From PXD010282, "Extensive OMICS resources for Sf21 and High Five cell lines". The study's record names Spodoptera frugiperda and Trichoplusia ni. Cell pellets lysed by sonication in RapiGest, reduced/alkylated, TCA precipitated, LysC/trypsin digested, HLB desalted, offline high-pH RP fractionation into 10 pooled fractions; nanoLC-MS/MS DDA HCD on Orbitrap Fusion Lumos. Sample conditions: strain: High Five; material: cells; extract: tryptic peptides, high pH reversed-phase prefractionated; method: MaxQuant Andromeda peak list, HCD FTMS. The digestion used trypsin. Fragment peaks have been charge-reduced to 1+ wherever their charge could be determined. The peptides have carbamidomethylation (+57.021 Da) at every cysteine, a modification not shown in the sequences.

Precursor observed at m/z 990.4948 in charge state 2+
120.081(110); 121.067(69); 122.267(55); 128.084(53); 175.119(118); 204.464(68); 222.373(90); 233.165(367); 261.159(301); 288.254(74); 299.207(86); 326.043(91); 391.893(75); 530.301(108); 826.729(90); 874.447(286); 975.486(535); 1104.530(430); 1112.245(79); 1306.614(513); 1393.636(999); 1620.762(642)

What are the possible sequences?
LFVGGLSW[+15.9949]ETSQENLQR
Estimated confidence: 90%
Close rivals: -

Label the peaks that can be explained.
  175.119 y1 +R
  530.301 y4 +NLQ
  874.447 y7 +SQE
  975.486 y8 +T
  1104.530 y9 +E
  1306.614 y10 +W[+15.9949]
  1393.636 y11 +S
  1620.762 y14 +GGL
  261.159 b2 +LF
  233.165 a2
  120.081 imm F